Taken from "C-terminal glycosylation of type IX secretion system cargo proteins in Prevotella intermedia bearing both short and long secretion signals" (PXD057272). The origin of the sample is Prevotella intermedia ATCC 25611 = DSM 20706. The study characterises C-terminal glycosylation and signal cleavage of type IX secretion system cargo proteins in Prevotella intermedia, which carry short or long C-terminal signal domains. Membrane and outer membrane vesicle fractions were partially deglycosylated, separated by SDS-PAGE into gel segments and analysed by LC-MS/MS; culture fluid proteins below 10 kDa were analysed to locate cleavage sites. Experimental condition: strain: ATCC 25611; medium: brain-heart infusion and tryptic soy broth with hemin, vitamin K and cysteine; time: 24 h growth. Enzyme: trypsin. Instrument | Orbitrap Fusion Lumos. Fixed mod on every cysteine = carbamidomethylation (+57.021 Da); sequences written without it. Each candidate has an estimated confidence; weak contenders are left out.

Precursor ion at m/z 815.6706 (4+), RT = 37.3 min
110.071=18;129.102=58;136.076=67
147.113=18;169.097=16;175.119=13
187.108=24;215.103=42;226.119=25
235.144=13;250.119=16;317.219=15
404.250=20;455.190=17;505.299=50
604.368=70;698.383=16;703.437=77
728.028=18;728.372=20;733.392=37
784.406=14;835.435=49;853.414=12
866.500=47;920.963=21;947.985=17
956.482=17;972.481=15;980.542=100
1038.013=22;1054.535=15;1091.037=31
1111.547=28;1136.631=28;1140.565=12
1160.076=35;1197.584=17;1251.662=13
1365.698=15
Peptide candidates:
1) VDANGKIHYSEIKVDPQNDGVNYVVTSGLK (99%)
Mods: none | Calculated monoisotopic mass: 3258.6521 Da | Explained intensity: 74% | Bonds covered: 16 of 29
Peak assignments: y1 at 147.11, y3 at 317.22, y4 at 404.25, y5 at 505.30, y6 at 604.37, y7 at 703.44, y8 at 866.50, y9 at 980.54, y11 at 1136.63, y12 at 1251.66, y13 at 1365.70, y16^2+ at 853.41, b2 at 215.10, b7 at 698.38, b8 at 835.44, b17^2+ at 947.99, b20^2+ at 1091.04, b21^2+ at 1140.57, b22^2+ at 1197.58, y1-H2O at 129.10, a2 at 187.11, internal PQ at 226.12, internal DPQN at 455.19, imm H at 110.07, imm Y at 136.08